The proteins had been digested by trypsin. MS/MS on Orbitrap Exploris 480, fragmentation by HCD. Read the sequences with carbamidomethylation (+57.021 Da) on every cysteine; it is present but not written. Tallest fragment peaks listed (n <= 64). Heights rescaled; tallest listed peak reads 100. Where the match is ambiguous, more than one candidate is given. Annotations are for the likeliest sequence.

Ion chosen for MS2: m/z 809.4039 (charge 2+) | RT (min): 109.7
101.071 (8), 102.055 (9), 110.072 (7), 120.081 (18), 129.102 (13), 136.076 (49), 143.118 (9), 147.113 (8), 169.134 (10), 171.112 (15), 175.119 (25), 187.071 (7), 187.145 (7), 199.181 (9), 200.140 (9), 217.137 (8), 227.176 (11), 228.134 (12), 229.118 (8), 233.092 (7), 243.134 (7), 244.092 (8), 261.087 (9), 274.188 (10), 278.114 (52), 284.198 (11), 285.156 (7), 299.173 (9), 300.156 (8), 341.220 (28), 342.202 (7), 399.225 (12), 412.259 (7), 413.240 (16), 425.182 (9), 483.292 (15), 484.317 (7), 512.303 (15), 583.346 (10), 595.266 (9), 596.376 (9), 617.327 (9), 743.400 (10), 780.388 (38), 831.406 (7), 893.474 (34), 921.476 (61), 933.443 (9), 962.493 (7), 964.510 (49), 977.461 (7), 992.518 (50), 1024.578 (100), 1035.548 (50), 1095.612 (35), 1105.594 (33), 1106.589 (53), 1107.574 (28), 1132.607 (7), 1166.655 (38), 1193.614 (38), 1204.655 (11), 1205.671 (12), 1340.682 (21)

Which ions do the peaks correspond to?
175.119 [y1] | 617.327 [y5] | 780.388 [y6] | 893.474 [y7] | 964.510 [y8] | 1035.548 [y9] | 1106.589 [y10] | 1193.614 [y11] | 1340.682 [y12] | 278.114 [b2] | 425.182 [b3] | 261.087 [b2-NH3] | 102.055 [imm E] | 120.081 [imm F] | 136.076 [imm Y]

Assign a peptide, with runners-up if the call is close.
YNFSAAALYEEAIR (0.90)

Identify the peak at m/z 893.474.
The peak at m/z 893.474 is the ion y7, which here means the last 7 residues (LYEEAIR), charge 1+.

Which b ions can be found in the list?
b2 and b3.